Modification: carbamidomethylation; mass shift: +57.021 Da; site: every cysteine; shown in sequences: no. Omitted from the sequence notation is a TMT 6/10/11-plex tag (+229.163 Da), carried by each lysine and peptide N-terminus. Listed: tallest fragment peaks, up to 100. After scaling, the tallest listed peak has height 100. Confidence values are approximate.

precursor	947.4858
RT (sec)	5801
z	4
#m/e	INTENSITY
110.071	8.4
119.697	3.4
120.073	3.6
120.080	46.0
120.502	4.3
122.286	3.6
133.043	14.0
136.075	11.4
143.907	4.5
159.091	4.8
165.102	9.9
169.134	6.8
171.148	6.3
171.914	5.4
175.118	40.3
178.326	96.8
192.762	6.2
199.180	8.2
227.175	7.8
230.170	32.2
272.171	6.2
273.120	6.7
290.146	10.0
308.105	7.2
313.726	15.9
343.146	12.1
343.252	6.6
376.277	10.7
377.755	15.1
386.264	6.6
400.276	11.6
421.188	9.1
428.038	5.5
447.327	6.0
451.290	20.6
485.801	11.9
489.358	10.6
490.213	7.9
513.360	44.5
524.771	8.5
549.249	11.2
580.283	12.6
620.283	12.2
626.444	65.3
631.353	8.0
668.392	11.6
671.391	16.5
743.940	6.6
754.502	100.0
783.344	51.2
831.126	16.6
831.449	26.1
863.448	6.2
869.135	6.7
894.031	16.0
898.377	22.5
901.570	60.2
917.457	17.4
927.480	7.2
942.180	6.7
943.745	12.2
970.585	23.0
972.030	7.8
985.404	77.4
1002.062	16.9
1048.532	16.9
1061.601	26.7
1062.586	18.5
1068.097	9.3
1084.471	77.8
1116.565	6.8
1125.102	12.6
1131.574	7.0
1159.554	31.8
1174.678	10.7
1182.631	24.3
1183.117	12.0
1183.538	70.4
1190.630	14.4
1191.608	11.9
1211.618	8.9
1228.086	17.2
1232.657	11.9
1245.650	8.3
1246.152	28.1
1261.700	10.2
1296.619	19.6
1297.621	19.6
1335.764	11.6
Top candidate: IGLIQFCLSAPKTDMDNQIVVSDYAQMDR
Match confidence: very high, 99%
Theoretical neutral mass: 3785.9196 Da; Error: -1.5 ppm; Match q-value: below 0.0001; Protein match: T-complex protein 1 subunit delta (CCT4, P50991); Location: 246-274; Observed mass: 3785.914 Da
Explained peaks:
b5 754.50
y9 1084.47
y8 985.40
y10 1183.54
b4 626.44
b6 901.57
y6 783.34
immonium F 120.08
b3 513.36
y1 175.12
cleaved tag 230.17
b18^2 1246.15
b7 1061.60
y7 898.38
y11+i 1297.62
y11 1296.62
PKTDMD internal 917.46
y19^2 1228.09
b14^2 1002.06
PKTD internal 671.39
b12^2 894.03
immonium C(cam) 133.04
b16^2 1125.10
y5 620.28
b2 400.28
immonium Y 136.08
y4 549.25
b8 1174.68
b9 1261.70
y2 290.15
y3 421.19
LI-CO internal 199.18
LI internal 227.18
FC internal 308.11
y2-NH3 273.12
b1 343.25

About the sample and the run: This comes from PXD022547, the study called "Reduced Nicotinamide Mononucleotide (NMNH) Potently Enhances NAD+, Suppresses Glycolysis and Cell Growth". Taxonomy: Homo sapiens. Recorded for this sample: material: cultured cells. Proteins were proteolysed with trypsin. Fragmentation was carried out by HCD, with Orbitrap Fusion Lumos as the instrument.